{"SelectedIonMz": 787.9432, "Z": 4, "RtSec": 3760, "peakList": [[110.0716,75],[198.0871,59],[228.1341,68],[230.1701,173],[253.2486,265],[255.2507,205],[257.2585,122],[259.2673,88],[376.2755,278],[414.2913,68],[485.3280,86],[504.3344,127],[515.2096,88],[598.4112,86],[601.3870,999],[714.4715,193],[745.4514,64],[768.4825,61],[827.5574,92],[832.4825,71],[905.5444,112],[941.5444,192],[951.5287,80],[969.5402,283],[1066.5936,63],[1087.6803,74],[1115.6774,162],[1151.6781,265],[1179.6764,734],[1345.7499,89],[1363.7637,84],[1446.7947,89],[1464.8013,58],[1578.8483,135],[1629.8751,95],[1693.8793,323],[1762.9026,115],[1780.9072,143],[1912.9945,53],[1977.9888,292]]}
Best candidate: [TMT6plex]-AIAIM[Oxidation]SHPIPSTNDSQSVQVILPQK[TMT6plex] [almost certain]
Mods: a TMT 6/10/11-plex tag on the N-terminus, oxidation on M5 and a TMT 6/10/11-plex tag on K25; Calculated mass: 3147.7368 Da; Mass error: +2.2 ppm; Share of listed intensity explained: 87%; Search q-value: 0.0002
Labelled peaks: 376.28: y1 | 504.33: y2 | 601.39: y3 | 714.47: y4 | 827.56: y5 | 414.29: b2 | 485.33: b3 | 598.41: b4 | 745.45: b5 | 832.48: b6 | 969.54: b7 | 1066.59: b8 | 1179.68: b9 | 1363.76: b11 | 1464.80: b12 | 1578.85: b13 | 1693.88: b14 | 1780.91: b15 | 768.48: b6-CH4SO | 905.54: b7-CH4SO | 951.53: b7-H2O | 1115.68: b9-CH4SO | 1345.75: b11-H2O | 1446.79: b12-H2O | 1629.88: b14-CH4SO | 1762.90: b15-H2O | 1977.99: b17-H2O | 941.54: a7 | 1151.68: a9 | 228.13: VQ internal | 515.21: PSTND internal | 110.07: H immonium | 230.17: cleaved tag

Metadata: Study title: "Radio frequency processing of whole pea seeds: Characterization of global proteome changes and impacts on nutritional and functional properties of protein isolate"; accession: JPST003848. Species: Lathyrus oleraceus subsp. oleraceus. Experimental condition: material: seed protein isolate. The peptides come from proteins digested with trypsin. The peptides were measured on Q Exactive.